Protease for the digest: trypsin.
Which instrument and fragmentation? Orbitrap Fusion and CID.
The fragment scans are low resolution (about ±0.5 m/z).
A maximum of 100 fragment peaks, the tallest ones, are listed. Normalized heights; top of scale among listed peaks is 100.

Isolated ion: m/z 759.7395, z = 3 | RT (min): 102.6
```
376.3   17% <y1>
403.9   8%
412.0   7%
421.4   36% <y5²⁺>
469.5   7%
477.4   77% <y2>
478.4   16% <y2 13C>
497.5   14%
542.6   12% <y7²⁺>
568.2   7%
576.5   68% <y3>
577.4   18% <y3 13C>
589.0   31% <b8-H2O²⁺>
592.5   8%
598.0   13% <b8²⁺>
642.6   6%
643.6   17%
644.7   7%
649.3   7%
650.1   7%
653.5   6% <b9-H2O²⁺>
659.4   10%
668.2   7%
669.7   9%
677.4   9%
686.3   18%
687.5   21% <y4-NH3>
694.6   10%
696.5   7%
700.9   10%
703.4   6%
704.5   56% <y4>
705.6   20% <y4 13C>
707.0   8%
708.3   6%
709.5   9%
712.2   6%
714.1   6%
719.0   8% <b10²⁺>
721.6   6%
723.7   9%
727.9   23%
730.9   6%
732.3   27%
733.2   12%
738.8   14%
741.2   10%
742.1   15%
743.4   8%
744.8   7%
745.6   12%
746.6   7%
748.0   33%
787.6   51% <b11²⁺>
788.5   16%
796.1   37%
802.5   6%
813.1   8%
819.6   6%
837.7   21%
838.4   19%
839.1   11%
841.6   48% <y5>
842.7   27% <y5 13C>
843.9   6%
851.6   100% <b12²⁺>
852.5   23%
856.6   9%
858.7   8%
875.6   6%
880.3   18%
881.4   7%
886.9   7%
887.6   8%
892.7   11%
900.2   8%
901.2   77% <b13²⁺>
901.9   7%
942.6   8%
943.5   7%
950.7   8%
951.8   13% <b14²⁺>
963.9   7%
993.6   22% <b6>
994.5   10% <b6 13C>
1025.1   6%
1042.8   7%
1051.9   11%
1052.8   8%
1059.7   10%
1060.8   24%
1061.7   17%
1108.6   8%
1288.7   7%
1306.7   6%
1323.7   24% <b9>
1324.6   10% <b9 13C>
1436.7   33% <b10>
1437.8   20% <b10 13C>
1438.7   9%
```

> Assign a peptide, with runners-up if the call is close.
[TMT6plex]-TQNC[Carbamidomethyl]FLNSEIHQVTK[TMT6plex] (high, 99%)

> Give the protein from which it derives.
TBC1 domain family member 2A (TBC1D2, Q9BYX2), residues 466 to 480.

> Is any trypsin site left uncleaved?
None present.

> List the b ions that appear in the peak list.
b6, b8, b9, b10, b11, b12, b13 and b14.

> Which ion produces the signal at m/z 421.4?
The identity of the m/z 421.4 peak is y5²⁺: the last 5 residues (HQVTK), charge 2+.